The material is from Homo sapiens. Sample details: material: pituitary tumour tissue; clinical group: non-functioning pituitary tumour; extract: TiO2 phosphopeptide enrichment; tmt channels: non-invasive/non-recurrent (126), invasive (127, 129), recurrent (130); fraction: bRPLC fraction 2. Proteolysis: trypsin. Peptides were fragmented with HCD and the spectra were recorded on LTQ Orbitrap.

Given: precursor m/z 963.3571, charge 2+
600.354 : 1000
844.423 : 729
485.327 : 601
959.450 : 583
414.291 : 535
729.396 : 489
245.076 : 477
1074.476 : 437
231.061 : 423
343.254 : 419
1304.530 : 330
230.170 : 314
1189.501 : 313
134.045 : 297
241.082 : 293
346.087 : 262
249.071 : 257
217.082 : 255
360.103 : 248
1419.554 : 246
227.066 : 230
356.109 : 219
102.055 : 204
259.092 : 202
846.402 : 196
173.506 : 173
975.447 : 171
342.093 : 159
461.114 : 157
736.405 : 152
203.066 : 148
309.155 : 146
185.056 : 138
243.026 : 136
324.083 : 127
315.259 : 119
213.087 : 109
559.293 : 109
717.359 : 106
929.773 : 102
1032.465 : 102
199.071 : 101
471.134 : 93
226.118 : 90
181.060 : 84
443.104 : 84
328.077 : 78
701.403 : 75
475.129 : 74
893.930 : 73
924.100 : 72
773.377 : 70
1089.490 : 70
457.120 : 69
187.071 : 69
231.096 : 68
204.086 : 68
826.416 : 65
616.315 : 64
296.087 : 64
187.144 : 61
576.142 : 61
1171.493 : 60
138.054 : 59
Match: (+229.16)-LAADEDDDDDDEEDD
Est. probability: 0.99
Could also be: -
Modified residues: a TMT 6/10/11-plex tag on the N-terminus; Molecular formula: C71[13C]4H109N16[15N]O42; Theoretical neutral mass: 1924.7021 Da; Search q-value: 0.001; Source protein: Nucleophosmin (NPM1, P06748); Species: Homo sapiens; Precursor neutral mass: 1924.700 Da; Peptide ends: one end was not made by the enzyme; Stretches of unproven order: none
Matched peaks: 102.06 is Imm-E, 134.05 is y1, 187.07 is internal AD, 217.08 is internal DE-CO, 227.07 is internal DE-H2O, 230.17 is cleaved tag, 231.06 is y2-H2O, 231.10 is internal EE-CO, 241.08 is internal EE-H2O, 245.08 is internal DE, 249.07 is y2, 259.09 is internal EE, 315.26 is a1, 343.25 is b1, 346.09 is internal DDD, 360.10 is y3-H2O, 414.29 is b2, 461.11 is internal DDDD, 475.13 is internal DEDD, 485.33 is b3, 600.35 is b4, 701.40 is a5, 729.40 is b5, 826.42 is b6-H2O, 844.42 is b6, 959.45 is b7, 1074.48 is b8, 1171.49 is b9-H2O, 1189.50 is b9, 1304.53 is b10, 1419.55 is b11